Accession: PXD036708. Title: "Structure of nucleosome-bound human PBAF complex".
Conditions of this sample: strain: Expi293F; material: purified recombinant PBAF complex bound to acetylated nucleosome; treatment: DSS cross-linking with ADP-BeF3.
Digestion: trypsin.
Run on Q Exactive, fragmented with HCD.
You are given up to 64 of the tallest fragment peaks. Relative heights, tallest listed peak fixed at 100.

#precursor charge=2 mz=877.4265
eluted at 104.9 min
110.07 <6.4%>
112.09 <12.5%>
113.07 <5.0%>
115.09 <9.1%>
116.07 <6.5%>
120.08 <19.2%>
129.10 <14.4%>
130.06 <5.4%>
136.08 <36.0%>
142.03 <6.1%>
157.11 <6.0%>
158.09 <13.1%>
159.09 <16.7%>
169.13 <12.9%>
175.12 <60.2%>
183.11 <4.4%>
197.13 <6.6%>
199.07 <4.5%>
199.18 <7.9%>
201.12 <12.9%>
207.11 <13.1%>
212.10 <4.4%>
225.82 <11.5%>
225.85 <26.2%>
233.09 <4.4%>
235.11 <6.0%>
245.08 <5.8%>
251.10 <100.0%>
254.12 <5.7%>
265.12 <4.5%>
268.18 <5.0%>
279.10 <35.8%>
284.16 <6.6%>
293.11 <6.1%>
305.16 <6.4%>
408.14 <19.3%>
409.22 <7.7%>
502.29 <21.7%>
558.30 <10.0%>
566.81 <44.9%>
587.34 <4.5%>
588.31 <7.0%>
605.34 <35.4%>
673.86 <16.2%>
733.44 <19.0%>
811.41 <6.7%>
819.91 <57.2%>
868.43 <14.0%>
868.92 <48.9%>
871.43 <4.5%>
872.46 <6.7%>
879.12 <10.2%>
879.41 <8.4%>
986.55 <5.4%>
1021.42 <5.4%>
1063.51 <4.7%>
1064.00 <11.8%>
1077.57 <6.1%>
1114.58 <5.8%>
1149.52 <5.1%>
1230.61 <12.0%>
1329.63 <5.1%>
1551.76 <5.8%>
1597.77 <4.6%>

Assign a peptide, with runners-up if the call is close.
DYEVDENRKPVSFR
ID confidence: 0.99
Also possible: none close

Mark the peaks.
175.12: y1, 409.22: y3, 605.34: y5, 733.44: y6, 502.29: y8^2, 566.81: y9^2, 673.86: y11^2, 819.91: y13^2, 279.10: b2, 408.14: b3, 1021.42: b8, 1149.52: b9, 157.11: y1-H2O, 158.09: y1-NH3, 305.16: y2-NH3, 587.34: y5-H2O, 588.31: y5-NH3, 986.55: y8-NH3, 558.30: y9-NH3^2, 1230.61: y10-NH3, 251.10: a2, 868.43: parent-H2O^2, 868.92: parent-NH3^2, 169.13: internal PV-CO, 197.13: internal PV, 207.11: internal SF-CO, 235.11: internal SF, 245.08: internal DE, 265.12: internal YE-CO, 284.16: internal PVS, 293.11: internal YE, 112.09: imm. R-NH3, 120.08: imm. F, 136.08: imm. Y

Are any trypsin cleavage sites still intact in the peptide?
1, after R8.

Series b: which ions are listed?
b2, b3, b8 and b9.